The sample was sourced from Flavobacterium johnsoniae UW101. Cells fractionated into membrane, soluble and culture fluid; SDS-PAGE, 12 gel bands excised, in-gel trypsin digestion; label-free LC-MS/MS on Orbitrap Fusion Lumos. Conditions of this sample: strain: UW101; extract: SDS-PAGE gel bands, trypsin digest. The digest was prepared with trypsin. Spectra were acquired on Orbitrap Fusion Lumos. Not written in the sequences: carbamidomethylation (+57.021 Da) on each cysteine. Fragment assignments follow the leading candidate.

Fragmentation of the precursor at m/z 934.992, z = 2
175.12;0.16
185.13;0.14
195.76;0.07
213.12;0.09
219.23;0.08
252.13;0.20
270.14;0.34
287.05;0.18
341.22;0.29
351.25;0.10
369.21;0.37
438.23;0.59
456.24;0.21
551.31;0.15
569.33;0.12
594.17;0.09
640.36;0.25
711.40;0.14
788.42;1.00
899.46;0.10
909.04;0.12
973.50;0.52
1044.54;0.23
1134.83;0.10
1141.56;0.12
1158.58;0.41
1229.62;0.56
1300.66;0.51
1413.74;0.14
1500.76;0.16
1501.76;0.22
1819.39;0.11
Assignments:
175.12 y1
788.42 y8
973.50 y10
1044.54 y11
1158.58 y12
1229.62 y13
1300.66 y14
1413.74 y15
213.12 b2
270.14 b3
369.21 b4
456.24 b5
569.33 b6
640.36 b7
711.40 b8
899.46 y9-NH3
1141.56 y12-NH3
252.13 b3-H2O
438.23 b5-H2O
551.31 b6-H2O
185.13 a2
341.22 a4
Proposed sequence: [Delta:H(2)C(2)]-VSGVSIAANAGQPGSASTIR
P(correct): 0.90
Modifications: an acetaldehyde adduct on the N-terminus
Calculated mass: 1867.9752 Da
Cleavages seen: 11 of 19
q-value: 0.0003
From protein: SusC-like TonB-dependent receptor (Fjoh_1560, A5FJN2)
Residues: 146-165
Observed mass: 1867.969 Da
Order taken from the database: V1-S2, G11-Q12, P13-I19